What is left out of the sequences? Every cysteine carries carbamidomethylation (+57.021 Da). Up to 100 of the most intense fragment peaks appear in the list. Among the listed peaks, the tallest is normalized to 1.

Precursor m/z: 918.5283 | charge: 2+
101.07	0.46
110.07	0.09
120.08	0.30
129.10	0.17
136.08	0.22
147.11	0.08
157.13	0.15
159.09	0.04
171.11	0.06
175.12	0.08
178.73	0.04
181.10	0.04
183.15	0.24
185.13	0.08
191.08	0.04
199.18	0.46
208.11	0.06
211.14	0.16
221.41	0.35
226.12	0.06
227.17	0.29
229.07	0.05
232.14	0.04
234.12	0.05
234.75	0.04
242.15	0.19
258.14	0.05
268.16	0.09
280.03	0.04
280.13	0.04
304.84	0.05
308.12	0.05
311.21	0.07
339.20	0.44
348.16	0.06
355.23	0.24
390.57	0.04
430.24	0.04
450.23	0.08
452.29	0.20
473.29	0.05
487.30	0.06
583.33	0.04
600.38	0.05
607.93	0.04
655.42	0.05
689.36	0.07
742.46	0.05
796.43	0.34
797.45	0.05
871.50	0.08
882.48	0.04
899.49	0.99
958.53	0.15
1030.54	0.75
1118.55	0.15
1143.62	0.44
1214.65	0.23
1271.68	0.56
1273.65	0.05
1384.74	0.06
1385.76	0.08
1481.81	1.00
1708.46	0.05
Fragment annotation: 1481.81 is y14, 899.49 is y8, 1030.54 is y9, 1271.68 is y12, 101.07 is Q immonium, 199.18 is a2, 1143.62 is y10, 339.20 is internal IQP, 796.43 is y15-H2O++, 227.17 is b2, 355.23 is b3, 183.15 is internal PL-CO, 1214.65 is y11, 452.29 is b4, 242.15 is internal IQ, 211.14 is internal PL, 157.13 is internal AI-CO, 268.16 is internal PLG, 175.12 is y1, 185.13 is internal AI, 689.36 is y6, 226.12 is internal QP, 171.11 is internal LG, 473.29 is y4, 583.33 is internal PLGAIM, 232.14 is y2
Top candidate: LIQPLGAIMPISELQGR (very strong)
Molecular formula: C82H142N22O23S
Calculated monoisotopic mass: 1835.0339 Da
Mass error: +4.4 ppm
Explained intensity: 72%
Cleavages seen: 12 of 16
Taxon: Homo sapiens
Order not shown by the fragments: P10-I11, S12-E13, L14-Q15

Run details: The sample analysed here came from Homo sapiens. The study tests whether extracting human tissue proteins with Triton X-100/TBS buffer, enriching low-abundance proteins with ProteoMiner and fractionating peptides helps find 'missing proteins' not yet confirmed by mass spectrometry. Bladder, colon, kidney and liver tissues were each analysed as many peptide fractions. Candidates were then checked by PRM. Sample details: material: liver tissue; method: LC-MS/MS, Q Exactive HF. Fragmentation type: HCD.